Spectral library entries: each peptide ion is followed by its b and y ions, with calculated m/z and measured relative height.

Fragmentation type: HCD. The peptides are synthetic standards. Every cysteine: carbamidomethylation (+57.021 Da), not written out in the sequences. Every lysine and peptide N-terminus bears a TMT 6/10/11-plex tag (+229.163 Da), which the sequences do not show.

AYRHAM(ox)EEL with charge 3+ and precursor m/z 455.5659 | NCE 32
132.102 52 y1
301.207 2 b1
310.690 10 b3++
379.219 34 b4++
414.738 70 b5++
464.271 1 b2
488.255 64 b6++
552.777 100 b7++
617.298 70 b8++
620.372 7 b3

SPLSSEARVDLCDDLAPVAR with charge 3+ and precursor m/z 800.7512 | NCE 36
175.119 58 y1
246.156 7 y2
317.202 67 b1
442.277 22 y4
513.314 15 y5
527.339 12 b3
529.296 18 b8++
578.830 5 b9++
614.371 16 b4
626.398 95 y6
636.343 77 b10++
692.885 8 b11++
701.403 18 b5
741.425 54 y7
785.904 60 y14++
830.446 74 b6
856.452 16 y8
887.928 100 b14++
901.483 10 b7
937.457 11 y17++
944.470 21 b15++
979.988 59 b16++
1016.483 25 y9
1028.515 5 b17++
1042.526 66 y19++
1078.049 10 b18++
1113.567 16 b19++
1129.567 53 y10
1244.594 17 y11
1343.662 18 y12

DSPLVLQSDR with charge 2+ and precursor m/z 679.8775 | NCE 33
175.119 100 y1
290.146 4 y2
345.197 57 b1
377.178 6 y3
432.229 32 b2
505.237 5 y4
529.282 1 b3
618.321 9 y5
642.366 28 b4
717.389 5 y6
741.434 37 b5
830.473 2 y7
854.518 14 b6
927.526 15 y8
982.577 5 b7
1014.558 21 y9
1069.609 1 b8
1184.636 13 b9

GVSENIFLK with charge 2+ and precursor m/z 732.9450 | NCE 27
287.192 17 b1
376.276 100 y1
386.260 54 b2
473.292 13 b3
489.360 48 y2
602.335 38 b4
636.428 62 y3
716.378 44 b5
749.512 20 y4
829.462 41 b6
863.555 34 y5
976.530 32 b7
992.598 8 y6
1079.630 32 y7
1089.614 30 b8
1178.698 6 y8

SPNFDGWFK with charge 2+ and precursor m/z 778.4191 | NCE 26
317.202 72 b1
376.276 24 y1
523.344 20 y2
528.298 6 b3
620.322 25 y8++
675.366 7 b4
709.423 6 y3
766.445 100 y4
790.393 94 b5
847.415 4 b6
881.472 13 y5
1028.540 9 y6
1033.494 12 b7
1142.583 4 y7
1180.562 13 b8
1239.636 72 y8

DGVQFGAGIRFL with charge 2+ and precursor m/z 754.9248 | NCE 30
279.170 20 y2
345.197 76 b1
402.219 15 b2
435.271 6 y3
501.287 43 b3
605.377 8 y5
615.843 100 b10++
629.346 49 b4
676.414 10 y6
689.377 23 b11++
733.436 30 y7
776.414 21 b5
833.435 15 b6
880.504 22 y8
904.473 32 b7
961.494 26 b8
1008.562 27 y9
1074.578 17 b9
1107.631 5 y10
1164.652 54 y11

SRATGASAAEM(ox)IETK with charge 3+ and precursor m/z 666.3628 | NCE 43
237.155 9 b2++
272.674 3 b3++
317.202 13 b1
323.198 3 b4++
351.708 9 b5++
376.276 100 y1
387.227 12 b6++
430.743 78 b7++
466.262 80 b8++
473.303 10 b2
477.323 85 y2
501.780 53 b9++
566.301 38 b10++
606.366 58 y3
645.388 4 b4
702.410 11 b5
719.450 22 y4
773.447 13 b6
860.479 33 b7
931.516 31 b8
1002.553 18 b9
1131.596 26 b10